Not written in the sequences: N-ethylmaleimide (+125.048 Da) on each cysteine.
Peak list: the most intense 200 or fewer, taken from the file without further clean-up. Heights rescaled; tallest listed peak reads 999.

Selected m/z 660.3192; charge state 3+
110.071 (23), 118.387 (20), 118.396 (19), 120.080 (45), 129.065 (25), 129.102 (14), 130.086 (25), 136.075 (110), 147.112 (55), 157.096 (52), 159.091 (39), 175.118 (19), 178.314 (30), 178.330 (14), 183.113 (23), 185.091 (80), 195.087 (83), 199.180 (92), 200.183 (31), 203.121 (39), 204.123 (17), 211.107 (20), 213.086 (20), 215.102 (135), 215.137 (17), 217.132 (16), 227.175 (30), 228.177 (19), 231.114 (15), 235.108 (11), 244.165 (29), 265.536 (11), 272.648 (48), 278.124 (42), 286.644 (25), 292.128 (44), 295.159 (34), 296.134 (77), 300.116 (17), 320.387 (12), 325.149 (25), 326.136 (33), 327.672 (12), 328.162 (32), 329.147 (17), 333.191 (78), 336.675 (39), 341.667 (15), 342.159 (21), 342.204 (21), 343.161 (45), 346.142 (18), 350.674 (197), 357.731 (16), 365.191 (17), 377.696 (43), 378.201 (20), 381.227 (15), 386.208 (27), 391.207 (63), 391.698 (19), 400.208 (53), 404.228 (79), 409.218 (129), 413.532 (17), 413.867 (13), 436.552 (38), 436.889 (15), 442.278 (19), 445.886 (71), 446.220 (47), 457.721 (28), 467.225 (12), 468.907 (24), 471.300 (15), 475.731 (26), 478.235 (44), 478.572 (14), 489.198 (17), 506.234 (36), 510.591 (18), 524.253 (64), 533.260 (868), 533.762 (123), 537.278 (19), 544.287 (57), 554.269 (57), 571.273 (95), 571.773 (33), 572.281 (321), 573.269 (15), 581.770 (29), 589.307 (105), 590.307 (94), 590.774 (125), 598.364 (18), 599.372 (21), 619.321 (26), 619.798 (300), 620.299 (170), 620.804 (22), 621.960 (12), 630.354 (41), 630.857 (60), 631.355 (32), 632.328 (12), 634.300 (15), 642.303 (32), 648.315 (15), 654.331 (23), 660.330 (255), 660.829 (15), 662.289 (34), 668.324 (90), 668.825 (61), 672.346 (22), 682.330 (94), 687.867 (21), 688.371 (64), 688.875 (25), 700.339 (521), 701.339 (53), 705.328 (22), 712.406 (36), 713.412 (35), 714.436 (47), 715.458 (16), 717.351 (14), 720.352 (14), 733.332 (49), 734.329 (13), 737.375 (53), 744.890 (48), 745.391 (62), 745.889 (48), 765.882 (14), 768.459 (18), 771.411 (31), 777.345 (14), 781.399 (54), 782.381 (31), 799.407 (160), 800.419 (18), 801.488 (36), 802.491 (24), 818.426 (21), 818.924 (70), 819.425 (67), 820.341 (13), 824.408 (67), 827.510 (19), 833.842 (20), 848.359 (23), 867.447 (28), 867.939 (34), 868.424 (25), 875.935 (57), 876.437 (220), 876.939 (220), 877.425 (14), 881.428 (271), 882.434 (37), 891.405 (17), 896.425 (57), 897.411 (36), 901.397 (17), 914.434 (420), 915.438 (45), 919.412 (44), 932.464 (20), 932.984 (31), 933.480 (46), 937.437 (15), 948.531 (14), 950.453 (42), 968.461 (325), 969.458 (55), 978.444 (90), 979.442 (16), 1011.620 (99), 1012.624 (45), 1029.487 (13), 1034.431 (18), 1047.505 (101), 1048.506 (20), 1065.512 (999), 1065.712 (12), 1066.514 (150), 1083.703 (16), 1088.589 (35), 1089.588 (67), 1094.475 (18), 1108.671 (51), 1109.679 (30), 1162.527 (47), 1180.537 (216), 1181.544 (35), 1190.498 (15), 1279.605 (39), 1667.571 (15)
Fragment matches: 147.112 is y1; 333.191 is y2; 404.228 is y3; 737.375 is y5; 824.408 is y6; 881.428 is y7; 968.461 is y8; 1065.512 is y9; 533.260 is y9^2; 1180.537 is y10; 590.774 is y10^2; 1279.605 is y11; 195.087 is b2; 296.134 is b3; 409.218 is b4; 572.281 is b5; 286.644 is b5^2; 700.339 is b6; 350.674 is b6^2; 799.407 is b7; 400.208 is b7^2; 914.434 is b8; 457.721 is b8^2; 129.102 is y1-18; 130.086 is y1-17; 720.352 is y5-17; 950.453 is y8-18; 475.731 is y8-18^2; 1047.505 is y9-18; 524.253 is y9-18^2; 1162.527 is y10-18; 581.770 is y10-18^2; 278.124 is b3-18; 391.207 is b4-18; 554.269 is b5-18; 682.330 is b6-18; 341.667 is b6-18^2; 342.159 is b6-17^2; 781.399 is b7-18; 782.381 is b7-17; 391.698 is b7-17^2; 896.425 is b8-18; 897.411 is b8-17; 544.287 is a5; 672.346 is a6; 771.411 is a7; 157.096 is internal PS-28; 185.091 is internal PS; 213.086 is internal DP; 215.102 is internal VD; 215.137 is internal TL; 235.108 is internal SF; 292.128 is internal YQ; 300.116 is internal DPS; 329.147 is internal PSGS; 343.161 is internal QVD; 378.201 is internal TLY; 662.289 is internal PSGSFW; 110.071 is imm(H); 120.080 is imm(F); 136.075 is imm(Y); 159.091 is imm(W); 533.762 is y9^2 M+1; 701.339 is b6 M+1; 882.434 is y7 M+1; 915.438 is b8 M+1; 969.458 is y8 M+1; 1048.506 is y9-18 M+1; 1066.514 is y9 M+1; 1181.544 is y10 M+1
First choice: GHTLYQVDPSGSFWAWK, 0.99
Modifications: none; Molecular formula: C94H127N23O25; Theoretical neutral mass: 1977.9373 Da; Precursor mass error: -0.8 ppm; Intensity explained: 59%; Residues whose order the peaks leave open: G1-H2, F13-W14

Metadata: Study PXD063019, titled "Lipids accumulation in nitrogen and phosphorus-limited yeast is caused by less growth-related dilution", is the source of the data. Organisms in this study: Yarrowia lipolytica and Rhodotorula toruloides. Enzymatic digestion was performed using trypsin. The technique used to fragment the peptides was HCD.